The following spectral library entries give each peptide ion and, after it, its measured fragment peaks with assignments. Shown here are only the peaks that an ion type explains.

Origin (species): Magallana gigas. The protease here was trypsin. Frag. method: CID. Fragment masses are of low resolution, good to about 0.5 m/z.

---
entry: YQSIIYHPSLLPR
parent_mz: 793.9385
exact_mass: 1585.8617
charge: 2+
mz_values: [272.31, 292.22, 361.20, 379.28, 385.38, 474.18, 492.23, 548.59, 585.45, 587.28, 604.91, 648.47, 664.43, 682.50, 683.51, 750.34, 785.23, 819.54, 820.56, 887.49, 905.46, 906.47, 982.59, 983.59, 1095.67, 1096.69, 1202.57, 1203.64, 1208.69, 1209.75, 1295.72, 1296.76, 1315.63, 1316.67]
intensity_values: [5, 11, 11, 4, 6, 13, 4, 5, 4, 4, 8, 28, 6, 100, 31, 4, 26, 66, 26, 11, 48, 24, 75, 37, 46, 27, 8, 5, 6, 4, 19, 14, 12, 8]
ion: ["y2", "b2", "b3-H2O", "b3", "y3", "b4-H2O", "b4", "y9(2+)", "y5", "b5-H2O", "y10(2+)", "y11(2+)", "y6-H2O", "y6", "y6 13C", "b6-H2O", "precursor-H2O(2+)", "y7", "y7 13C", "b7-H2O", "b7", "b7 13C", "y8", "y8 13C", "y9", "y9 13C", "b10", "b10 13C", "y10", "y10 13C", "y11", "y11 13C", "b11", "b11 13C"]
Posterior probability: 99%

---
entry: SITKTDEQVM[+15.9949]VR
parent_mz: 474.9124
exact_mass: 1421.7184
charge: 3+
mz_values: [173.12, 175.19, 201.12, 421.34, 443.39, 452.17, 492.77, 520.40, 611.97, 775.44]
intensity_values: [10, 2, 6, 7, 6, 3, 3, 9, 100, 2]
ion: ["a2", "y1", "b2", "y3", "b8-H2O(2+)", "b8(2+)", "b9-H2O(2+)", "y4", "y10(2+)", "b7"]
Posterior probability: 99%